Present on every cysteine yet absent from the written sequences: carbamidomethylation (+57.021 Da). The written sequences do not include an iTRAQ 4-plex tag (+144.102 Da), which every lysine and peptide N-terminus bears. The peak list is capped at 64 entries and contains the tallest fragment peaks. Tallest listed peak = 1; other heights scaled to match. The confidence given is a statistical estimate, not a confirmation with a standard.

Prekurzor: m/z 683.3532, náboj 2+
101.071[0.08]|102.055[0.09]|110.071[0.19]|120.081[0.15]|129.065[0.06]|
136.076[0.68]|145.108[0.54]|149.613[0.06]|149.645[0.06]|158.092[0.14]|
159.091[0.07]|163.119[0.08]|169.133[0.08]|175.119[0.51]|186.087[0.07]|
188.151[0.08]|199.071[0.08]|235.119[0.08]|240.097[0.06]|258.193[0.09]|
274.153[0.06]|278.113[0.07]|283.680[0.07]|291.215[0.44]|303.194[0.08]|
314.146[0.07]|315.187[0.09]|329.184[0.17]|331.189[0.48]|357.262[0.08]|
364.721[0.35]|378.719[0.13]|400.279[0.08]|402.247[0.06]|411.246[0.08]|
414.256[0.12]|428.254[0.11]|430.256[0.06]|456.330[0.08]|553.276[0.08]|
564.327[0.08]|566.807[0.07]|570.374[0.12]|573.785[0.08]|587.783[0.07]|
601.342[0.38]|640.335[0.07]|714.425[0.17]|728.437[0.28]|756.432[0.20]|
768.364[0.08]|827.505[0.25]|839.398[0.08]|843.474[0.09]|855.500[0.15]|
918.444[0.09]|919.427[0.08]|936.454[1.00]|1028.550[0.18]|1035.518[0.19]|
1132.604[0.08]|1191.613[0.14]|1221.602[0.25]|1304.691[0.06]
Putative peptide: WVPAGGSTGFSR
Estimated confidence: 0.90
Runners-up: nothing close
Modified residues: only the fixed ones | Precursor error: -3.0 ppm | Share of listed intensity explained: 35% | Backbone bonds with an ion: 5 of 11 | Protein's organism: Mus musculus | Order not fixed by the main ion series: G5-S11
Peak labels:
175.119,y1
768.364,y8
839.398,y9
936.454,y10
1035.518,y11
331.189,b1
430.256,b2
158.092,y1-NH3
918.444,y10-H2O
919.427,y10-NH3
303.194,a1
186.087,internal-AGG
120.081,Imm-F
159.091,Imm-W
145.108,whole tag

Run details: Species of origin: Mus musculus. Conditions of this sample: material: sperm; itraq mix: Cmtm4 knockout and wild type. Protease: trypsin. The experiment used Q Exactive as its mass spectrometer.